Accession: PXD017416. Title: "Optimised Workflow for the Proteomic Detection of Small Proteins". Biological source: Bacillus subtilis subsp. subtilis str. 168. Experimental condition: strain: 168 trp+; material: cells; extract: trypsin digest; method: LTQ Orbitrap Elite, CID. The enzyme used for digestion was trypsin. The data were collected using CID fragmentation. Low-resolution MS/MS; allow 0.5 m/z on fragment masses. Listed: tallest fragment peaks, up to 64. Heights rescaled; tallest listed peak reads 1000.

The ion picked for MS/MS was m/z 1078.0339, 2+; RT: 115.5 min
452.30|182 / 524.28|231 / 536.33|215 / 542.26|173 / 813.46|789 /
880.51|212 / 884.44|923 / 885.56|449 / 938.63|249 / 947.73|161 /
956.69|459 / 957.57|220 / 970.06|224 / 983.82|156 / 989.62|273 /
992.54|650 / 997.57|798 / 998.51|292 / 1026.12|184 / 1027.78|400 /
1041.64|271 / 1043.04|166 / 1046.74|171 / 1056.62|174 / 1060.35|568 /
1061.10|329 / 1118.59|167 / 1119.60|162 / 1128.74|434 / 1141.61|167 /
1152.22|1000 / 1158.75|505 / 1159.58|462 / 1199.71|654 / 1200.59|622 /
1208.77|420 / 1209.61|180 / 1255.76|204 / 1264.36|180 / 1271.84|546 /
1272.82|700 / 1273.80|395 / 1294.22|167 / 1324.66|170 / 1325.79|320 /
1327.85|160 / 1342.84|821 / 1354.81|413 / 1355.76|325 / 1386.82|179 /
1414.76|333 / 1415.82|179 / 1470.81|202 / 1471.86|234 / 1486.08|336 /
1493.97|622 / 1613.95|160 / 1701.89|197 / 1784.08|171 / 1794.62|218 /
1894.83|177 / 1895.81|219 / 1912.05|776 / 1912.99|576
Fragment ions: 524.28 b5-H2O; 542.26 b5; 813.46 y7; 884.44 y8; 885.56 y8 M+1; 938.63 b9-H2O; 956.69 b9; 957.57 b9 M+1; 997.57 y9; 998.51 y9 M+1; 1027.78 b10; 1128.74 y10; 1141.61 b11-NH3; 1158.75 b11; 1159.58 b11 M+1; 1199.71 y11; 1200.59 y11 M+1; 1271.84 b12; 1327.85 y12; 1342.84 b13; 1414.76 y13; 1415.82 y13 M+1; 1470.81 b14; 1486.08 y14; 1613.95 y15; 1784.08 b17; 1912.05 b18; 1912.99 b18 M+1
Hits:
- NNILSQASQAMLAQANQQPQ - 99%
PTMs: none; Chemical formula: C88H147N29O32S; Monoisotopic mass: 2154.0488 Da; Bonds covered: 12 of 19; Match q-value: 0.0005; Source protein: Flagellin (hag, P02968); Protein's organism: Bacillus subtilis; Neutral mass: 2154.053 Da; Termini: one end was not made by the enzyme